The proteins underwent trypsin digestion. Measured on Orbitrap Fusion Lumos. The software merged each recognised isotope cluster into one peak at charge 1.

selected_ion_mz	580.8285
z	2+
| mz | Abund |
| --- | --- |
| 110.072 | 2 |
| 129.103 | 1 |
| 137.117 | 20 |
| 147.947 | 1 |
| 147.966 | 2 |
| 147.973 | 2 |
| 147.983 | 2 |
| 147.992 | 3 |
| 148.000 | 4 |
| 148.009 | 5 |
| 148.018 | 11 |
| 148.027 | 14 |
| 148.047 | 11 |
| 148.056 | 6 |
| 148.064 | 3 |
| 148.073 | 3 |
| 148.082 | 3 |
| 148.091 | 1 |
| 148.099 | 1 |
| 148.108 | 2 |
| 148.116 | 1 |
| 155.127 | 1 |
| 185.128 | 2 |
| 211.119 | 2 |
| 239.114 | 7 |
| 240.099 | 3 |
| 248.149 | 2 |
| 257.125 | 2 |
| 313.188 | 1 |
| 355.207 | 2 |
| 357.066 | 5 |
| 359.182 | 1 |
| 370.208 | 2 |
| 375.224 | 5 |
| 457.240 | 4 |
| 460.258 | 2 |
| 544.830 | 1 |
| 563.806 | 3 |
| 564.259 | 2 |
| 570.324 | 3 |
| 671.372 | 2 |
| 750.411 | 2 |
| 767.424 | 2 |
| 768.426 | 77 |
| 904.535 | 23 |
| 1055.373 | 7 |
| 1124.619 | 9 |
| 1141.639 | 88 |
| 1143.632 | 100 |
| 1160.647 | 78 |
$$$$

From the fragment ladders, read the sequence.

The precursor's neutral mass is 1159.642 Da, given m/z 580.8285 and charge 2+.

y ions in order from the C-terminus, measured from water plus a proton (19.018):
y1 185.128: +166.110 = R(+10.01)
y2 313.188: +128.060 = Q
y3 370.208: +57.020 = G
y4 457.240: +87.032 = S
y5 570.324: +113.084 = L/I
y6 671.372: +101.048 = T
y7 768.426: +97.054 = P
y8 904.535: +136.109 = K(+8.01)
Whole peptide (MH+) minus the last y ion: 256.11 = possibly Q + Q

So far the sequence reads <256.11>K(+8)PTLSGQR(+10), with masses in place of the unread parts. L = Leu or Ile.

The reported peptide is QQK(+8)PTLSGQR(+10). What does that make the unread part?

Gap 256.11 -> QQ (256.117)
The whole peptide comes to 1159.643 Da, against 1159.642 measured.

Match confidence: secure, 99%
Explained peaks:
y1	185.128
y2	313.188
y3	370.208
y4	457.240
y5	570.324
y6	671.372
y7	768.426
y8	904.535
b2	257.125
y7-H2O	750.411
b2-H2O	239.114
b2-NH3	240.099
b3-H2O	375.224
p	1160.647